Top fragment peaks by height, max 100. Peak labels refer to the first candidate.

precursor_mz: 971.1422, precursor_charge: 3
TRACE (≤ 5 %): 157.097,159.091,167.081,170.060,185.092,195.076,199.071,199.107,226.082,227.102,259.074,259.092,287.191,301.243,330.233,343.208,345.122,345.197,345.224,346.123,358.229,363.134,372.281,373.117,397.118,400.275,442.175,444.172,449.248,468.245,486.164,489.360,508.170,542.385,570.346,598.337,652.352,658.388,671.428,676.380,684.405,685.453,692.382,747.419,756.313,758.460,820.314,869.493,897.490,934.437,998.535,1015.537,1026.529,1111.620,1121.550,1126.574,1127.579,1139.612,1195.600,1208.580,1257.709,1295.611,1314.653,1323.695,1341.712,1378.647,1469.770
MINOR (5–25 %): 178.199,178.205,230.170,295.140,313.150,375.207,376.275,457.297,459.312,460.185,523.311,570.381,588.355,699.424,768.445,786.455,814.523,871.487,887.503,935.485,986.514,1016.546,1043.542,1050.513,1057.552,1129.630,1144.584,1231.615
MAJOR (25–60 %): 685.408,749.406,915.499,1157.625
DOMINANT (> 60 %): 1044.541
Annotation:
mz,ion
376.275,y1 +K(+229.16)
523.311,y2 +M(+15.99)
652.352,y3 +E
749.406,y4 +P
375.207,y4^2+
935.485,y5 +W
468.245,y5^2+
1050.513,y6 +D
1121.550,y7 +A
1208.580,y8 +S
1295.611,y9 +S
934.437,y14^2+
287.191,b1 +(+229.16)-G
400.275,b2 +L
457.297,b3 +G
570.381,b4 +L
699.424,b5 +E
786.455,b6 +S
915.499,b7 +E
1044.541,b8 +E
1157.625,b9 +L
1341.712,b11 +PS
1469.770,b12 +Q
459.312,y2-CH4SO
588.355,y3-CH4SO
685.408,y4-CH4SO
343.208,y4-CH4SO^2+
871.487,y5-CH4SO
986.514,y6-CH4SO
1057.552,y7-CH4SO
1144.584,y8-CH4SO
1231.615,y9-CH4SO
1378.647,y10-CH4SO
768.445,b6-H2O
897.490,b7-H2O
1026.529,b8-H2O
1139.612,b9-H2O
1323.695,b11-H2O
372.281,a2
542.385,a4
671.428,a5
758.460,a6
887.503,a7
1016.546,a8
1129.630,a9
157.097,int(PS-CO)
167.081,int(PS-H2O)
185.092,int(PS)
199.107,int(PE-CO)
227.102,int(PE)
259.092,int(EE)
295.140,int(PSQ-H2O)
313.150,int(PSQ)
345.122,int(SQM(+15.99)-H2O)
346.123,int(ESE)
363.134,int(SQM(+15.99))
460.185,int(PSQM(+15.99))
159.091,imm(W)
230.170,whole tag
Assignment: (+229.16)-GLGLESEELPSQM(+15.99)SSADWPEM(+15.99)K(+229.16) - near certain, 99%
Monoisotopic mass: 2910.4033 Da; Error: +0.5 ppm; Bond coverage: 20 of 21; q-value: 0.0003; Protein match: Alpha-methylacyl-CoA racemase (Amacr, O09174); Species: Mus musculus; Observed mass: 2910.405 Da; Residues whose order the peaks leave open: P10-S11

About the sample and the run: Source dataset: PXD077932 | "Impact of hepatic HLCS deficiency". Sample: Mus musculus. Recorded for this sample: run type: fraction series; material: liver; genotype: Hlcs floxed; time: 24 h fasted; tmt mix: eGFP-injected control and iCre-injected Hlcs liver knockout; fraction: 17. Enzyme: trypsin. MS/MS on Orbitrap Fusion Lumos, fragmentation by HCD.